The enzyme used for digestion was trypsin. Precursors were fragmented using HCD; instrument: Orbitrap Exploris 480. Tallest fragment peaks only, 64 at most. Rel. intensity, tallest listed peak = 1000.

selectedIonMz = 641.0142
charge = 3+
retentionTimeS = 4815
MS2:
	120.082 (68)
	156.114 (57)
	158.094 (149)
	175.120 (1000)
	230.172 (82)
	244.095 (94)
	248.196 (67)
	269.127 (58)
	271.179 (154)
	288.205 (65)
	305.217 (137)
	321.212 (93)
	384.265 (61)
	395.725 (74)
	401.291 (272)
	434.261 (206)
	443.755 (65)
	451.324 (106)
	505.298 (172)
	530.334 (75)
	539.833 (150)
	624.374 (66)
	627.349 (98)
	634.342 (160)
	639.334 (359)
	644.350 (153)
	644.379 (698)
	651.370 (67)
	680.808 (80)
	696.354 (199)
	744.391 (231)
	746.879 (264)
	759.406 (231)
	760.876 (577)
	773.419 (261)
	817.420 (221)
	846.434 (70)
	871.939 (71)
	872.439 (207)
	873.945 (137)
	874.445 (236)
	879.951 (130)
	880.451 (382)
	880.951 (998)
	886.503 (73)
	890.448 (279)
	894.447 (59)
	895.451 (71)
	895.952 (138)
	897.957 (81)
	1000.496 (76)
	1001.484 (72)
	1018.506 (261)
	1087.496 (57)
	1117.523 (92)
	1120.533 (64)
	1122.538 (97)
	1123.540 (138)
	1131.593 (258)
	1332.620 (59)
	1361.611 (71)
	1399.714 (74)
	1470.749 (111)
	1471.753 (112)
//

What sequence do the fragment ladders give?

Precursor m/z = 641.0142, charge = 3+, neutral mass = 1920.021 Da.

y series, read from the C-terminus, starting from water plus a proton (19.018):
y1 175.120: +156.102 = R
y2 288.205: +113.085 = L/I
y3 401.291: +113.086 = L/I
y4 530.334: +129.043 = E
y5 644.379: +114.045 = N
y6 759.406: +115.027 = D
y7 890.448: +131.042 = M
y8 1018.506: +128.058 = Q
y9 1131.593: +113.087 = L/I
Delta mass, final y ion to intact peptide (MH+): 789.44 = a gap of unknown composition

The b ladder begins at 1.007 (a proton) and is read from the N-terminus:
b1 434.261: +433.254 = E with the terminal +304.21
b2 505.298: +71.037 = A
b3 634.342: +129.044 = E

From b 634.342, y 1131.593 and the neutral mass: 156.10 = R

Calculated mass 1920.006 Da; matched peptide (tmtpro)-EAERLQMDNELLR. The masses do not tell L from I, so that choice is not read from the ladders.

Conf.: near certain
Peak labels: y1 (175.120); y2 (288.205); y3 (401.291); y4 (530.334); y5 (644.379); y6 (759.406); y7 (890.448); y8 (1018.506); y9 (1131.593); y10^2+ (644.350); y12^2+ (744.391); b1 (434.261); b2 (505.298); b3 (634.342); b4^2+ (395.725); b8^2+ (639.334); b9^2+ (696.354); b10^2+ (760.876); b11^2+ (817.420); y1-NH3 (158.094); y2-NH3 (271.179); y3-NH3 (384.265); y5-NH3 (627.349); y7-H2O (872.439); y8-H2O (1000.496); y8-NH3 (1001.484); y11-NH3 (1399.714); y12-NH3 (1470.749); b4-NH3 (773.419); b5-NH3 (886.503); b5-NH3^2+ (443.755); internal NE (244.095); intact tag (305.217); y12-NH3 13C (1471.753)